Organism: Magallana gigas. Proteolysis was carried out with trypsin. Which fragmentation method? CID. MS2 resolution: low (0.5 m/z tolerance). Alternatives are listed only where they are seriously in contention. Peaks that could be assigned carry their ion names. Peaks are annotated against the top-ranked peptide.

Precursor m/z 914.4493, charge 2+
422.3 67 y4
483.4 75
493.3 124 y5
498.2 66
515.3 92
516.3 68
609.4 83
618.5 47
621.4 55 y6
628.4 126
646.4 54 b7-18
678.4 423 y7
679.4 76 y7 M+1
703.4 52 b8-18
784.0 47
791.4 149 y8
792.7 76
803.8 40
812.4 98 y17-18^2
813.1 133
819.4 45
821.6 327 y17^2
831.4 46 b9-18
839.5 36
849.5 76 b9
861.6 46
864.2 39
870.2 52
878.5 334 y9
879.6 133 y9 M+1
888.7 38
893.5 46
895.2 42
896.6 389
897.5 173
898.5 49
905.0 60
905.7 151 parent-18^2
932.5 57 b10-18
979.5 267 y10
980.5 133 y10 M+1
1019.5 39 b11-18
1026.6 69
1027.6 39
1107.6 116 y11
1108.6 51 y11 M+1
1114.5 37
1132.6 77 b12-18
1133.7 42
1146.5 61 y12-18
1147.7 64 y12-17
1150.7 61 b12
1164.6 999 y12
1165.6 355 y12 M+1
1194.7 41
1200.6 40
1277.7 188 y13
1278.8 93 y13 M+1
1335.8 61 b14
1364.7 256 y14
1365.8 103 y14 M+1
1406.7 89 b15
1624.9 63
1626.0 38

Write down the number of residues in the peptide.
19 residues in total.

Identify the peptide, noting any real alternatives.
SVGGYSIGQTSLGQASMGK (confidence 0.99)